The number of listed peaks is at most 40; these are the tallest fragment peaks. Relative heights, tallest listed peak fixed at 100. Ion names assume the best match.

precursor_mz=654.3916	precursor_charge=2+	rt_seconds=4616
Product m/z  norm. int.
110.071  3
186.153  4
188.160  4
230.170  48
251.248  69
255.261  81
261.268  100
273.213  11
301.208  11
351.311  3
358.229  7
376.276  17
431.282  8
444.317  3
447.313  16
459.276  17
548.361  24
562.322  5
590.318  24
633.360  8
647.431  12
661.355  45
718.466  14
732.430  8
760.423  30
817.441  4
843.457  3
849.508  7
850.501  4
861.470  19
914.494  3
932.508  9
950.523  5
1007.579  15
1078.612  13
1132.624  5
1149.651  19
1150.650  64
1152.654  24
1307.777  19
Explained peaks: y1 +K(tmt) = 376.276, y2 +A = 447.313, y3 +T = 548.361, y4 +V = 647.431, y5 +A = 718.466, y6 +M = 849.508, y8 +GT = 1007.579, b1 +(tmt)-A = 301.208, b2 +G = 358.229, b3 +T = 459.276, b4 +M = 590.318, b5 +A = 661.355, b6 +V = 760.423, b7 +T = 861.470, b8 +A = 932.508, b7-H2O = 843.457, b8-H2O = 914.494, a1 = 273.213, a3 = 431.282, a4 = 562.322, a5 = 633.360, a6 = 732.430, precursor = 1307.777, tag ion = 230.170
Top hit: (tmt)-AGTMAVTAK(tmt) (confidence 0.99)
Chemical formula: C51[13C]8H104N12[15N]2O16S
Theoretical neutral mass: 1306.7685 Da
Explained intensity: 48%
Bond coverage: 8 of 8
Source protein: Uncharacterized protein (MGAL_10B052495, A0A8B6EM75)
Residues: 107-115
Observed mass: 1306.769 Da
Residues whose order the peaks leave open: none

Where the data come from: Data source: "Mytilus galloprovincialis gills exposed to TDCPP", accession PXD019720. Taxonomy: Mytilus galloprovincialis. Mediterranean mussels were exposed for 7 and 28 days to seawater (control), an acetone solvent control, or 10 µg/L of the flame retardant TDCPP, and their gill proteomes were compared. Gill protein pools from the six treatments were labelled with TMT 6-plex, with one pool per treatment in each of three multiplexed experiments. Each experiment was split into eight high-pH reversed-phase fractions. Recorded for this sample: run type: fraction series; material: gills; mixed conditions: control, solvent control (acetone) and TDCPP 10 µg/L at 7 and 28 days; extract: high pH reversed-phase peptide fraction; fraction: fraction 7. Proteolysis was carried out with trypsin. The peptides were measured on LTQ Orbitrap Elite.